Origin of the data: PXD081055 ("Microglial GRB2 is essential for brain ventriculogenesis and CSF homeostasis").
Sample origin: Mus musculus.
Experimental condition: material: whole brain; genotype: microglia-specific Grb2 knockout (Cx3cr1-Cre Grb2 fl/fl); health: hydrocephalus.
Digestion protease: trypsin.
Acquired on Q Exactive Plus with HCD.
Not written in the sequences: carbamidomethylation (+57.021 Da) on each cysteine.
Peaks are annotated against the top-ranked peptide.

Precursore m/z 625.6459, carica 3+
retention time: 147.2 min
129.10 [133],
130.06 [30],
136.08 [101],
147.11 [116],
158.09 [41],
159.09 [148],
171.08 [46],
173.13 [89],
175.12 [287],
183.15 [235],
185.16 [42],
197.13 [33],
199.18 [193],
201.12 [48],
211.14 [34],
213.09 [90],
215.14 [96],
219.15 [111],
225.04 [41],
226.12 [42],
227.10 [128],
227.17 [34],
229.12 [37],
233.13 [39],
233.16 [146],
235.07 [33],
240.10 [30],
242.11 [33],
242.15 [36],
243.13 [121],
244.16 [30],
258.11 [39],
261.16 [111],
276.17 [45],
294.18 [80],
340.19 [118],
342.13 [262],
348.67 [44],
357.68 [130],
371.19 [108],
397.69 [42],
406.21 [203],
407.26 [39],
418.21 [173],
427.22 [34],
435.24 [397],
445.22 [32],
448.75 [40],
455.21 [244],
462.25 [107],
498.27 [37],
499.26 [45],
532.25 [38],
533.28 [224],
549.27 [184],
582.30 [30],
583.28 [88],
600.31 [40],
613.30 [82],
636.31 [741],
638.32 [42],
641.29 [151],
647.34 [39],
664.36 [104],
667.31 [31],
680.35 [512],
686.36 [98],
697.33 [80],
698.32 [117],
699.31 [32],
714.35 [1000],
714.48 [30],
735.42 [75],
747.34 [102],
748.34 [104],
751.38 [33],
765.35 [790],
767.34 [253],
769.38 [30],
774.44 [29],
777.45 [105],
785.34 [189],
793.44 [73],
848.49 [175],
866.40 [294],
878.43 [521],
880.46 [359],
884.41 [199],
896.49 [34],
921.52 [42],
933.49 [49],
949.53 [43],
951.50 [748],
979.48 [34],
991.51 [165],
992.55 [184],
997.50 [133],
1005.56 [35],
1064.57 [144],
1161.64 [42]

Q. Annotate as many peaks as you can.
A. 136.08 is immonium Y, 158.09 is y1-17, 159.09 is immonium W, 175.12 is y1, 199.18 is internal LL-28, 213.09 is b2, 215.14 is internal EL-28, 227.10 is internal PE, 227.17 is internal LL, 243.13 is internal EL, 340.19 is internal PEL, 342.13 is b3, 418.21 is y3-17, 427.22 is a4, 435.24 is y3, 455.21 is b4, 532.25 is y4-17, 549.27 is y4, 583.28 is internal PELWG, 613.30 is a5, 636.31 is y5, 641.29 is b5, 698.32 is b6, 747.34 is y6-18, 765.35 is y6, 767.34 is b7-18, 785.34 is b7, 866.40 is b8-18, 878.43 is y7, 884.41 is b8, 979.48 is b9-18, 991.51 is y8, 997.50 is b9

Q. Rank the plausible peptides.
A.
1. DPELWGSVLLESNPYR	firm, 99%

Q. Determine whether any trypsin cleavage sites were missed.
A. The peptide contains none.